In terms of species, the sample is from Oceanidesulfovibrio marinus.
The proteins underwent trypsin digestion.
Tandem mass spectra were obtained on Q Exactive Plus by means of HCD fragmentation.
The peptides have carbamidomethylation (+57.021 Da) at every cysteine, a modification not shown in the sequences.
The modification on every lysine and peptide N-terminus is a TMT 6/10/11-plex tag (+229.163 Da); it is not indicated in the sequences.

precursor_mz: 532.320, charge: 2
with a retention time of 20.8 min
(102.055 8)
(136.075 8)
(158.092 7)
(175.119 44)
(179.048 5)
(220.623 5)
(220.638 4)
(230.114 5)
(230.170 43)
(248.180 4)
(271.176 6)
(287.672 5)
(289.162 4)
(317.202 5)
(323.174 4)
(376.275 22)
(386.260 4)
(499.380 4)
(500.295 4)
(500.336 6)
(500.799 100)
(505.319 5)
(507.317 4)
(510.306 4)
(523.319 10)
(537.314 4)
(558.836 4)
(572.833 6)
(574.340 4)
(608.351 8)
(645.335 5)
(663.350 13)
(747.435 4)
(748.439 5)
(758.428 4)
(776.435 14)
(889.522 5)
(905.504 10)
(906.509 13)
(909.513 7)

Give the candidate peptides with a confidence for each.
SASTSLLR, probability 0.98

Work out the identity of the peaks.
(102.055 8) [none]
(136.075 8) [none]
(158.092 7) [y1-NH3]
(175.119 44) [y1]
(179.048 5) [none]
(220.623 5) [none]
(220.638 4) [none]
(230.114 5) [none]
(230.170 43) [intact tag]
(248.180 4) [none]
(271.176 6) [y2-NH3]
(287.672 5) [none]
(289.162 4) [none]
(317.202 5) [b1]
(323.174 4) [none]
(376.275 22) [none]
(386.260 4) [none]
(499.380 4) [none]
(500.295 4) [none]
(500.336 6) [none]
(500.799 100) [none]
(505.319 5) [none]
(507.317 4) [none]
(510.306 4) [none]
(523.319 10) [parent-H2O^2]
(537.314 4) [none]
(558.836 4) [none]
(572.833 6) [none]
(574.340 4) [none]
(608.351 8) [none]
(645.335 5) [b5-H2O]
(663.350 13) [b5]
(747.435 4) [y7]
(748.439 5) [a6]
(758.428 4) [b6-H2O]
(776.435 14) [b6]
(889.522 5) [b7]
(905.504 10) [none]
(906.509 13) [none]
(909.513 7) [none]

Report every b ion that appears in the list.
b1, b5, b6 and b7.

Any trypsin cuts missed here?
No missed cleavages.